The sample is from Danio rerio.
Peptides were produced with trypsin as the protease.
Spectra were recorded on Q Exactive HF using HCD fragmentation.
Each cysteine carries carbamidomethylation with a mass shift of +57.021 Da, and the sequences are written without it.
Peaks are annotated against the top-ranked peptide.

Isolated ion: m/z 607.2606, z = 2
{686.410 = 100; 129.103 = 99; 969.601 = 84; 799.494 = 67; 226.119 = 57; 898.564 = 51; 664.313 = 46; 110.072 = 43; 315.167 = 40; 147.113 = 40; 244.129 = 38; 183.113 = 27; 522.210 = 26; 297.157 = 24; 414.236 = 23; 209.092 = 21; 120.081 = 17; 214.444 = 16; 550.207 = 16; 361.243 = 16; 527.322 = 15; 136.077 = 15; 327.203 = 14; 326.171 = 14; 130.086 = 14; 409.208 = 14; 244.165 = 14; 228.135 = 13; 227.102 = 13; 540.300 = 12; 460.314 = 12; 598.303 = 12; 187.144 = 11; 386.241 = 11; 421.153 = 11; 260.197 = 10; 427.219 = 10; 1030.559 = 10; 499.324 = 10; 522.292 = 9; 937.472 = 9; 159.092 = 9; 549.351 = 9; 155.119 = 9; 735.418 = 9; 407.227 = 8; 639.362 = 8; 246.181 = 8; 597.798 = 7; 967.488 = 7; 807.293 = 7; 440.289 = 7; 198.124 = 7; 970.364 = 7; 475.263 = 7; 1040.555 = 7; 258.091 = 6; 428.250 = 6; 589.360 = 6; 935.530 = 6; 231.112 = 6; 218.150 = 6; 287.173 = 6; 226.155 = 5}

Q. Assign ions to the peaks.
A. [(147.113, "y(1) +K"), (244.165, "y(2) +P"), (407.227, "y(3) +Y"), (664.313, "y(5) +PC"), (550.207, "b(4)"), (807.293, "b(6) +PC"), (970.364, "b(7) +Y"), (129.103, "y(1)-H2O"), (130.086, "y(1)-NH3"), (226.155, "y(2)-H2O"), (522.210, "a(4)"), (110.072, "imm. H"), (136.077, "imm. Y"), (159.092, "imm. W")]

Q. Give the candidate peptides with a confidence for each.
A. [-17.0265]-QDWHPCYPK 95%
Apparently also in the isolation window: DKAVLPEVTIK (2+), giving b(2) 244.129, y(2) 260.197, b(3) 315.167, y(3) 361.243, b(4) 414.236, y(4) 460.314, b(5) 527.322, y(5) 589.360, y(6) 686.410, y(7) 799.494, y(8) 898.564, y(9) 969.601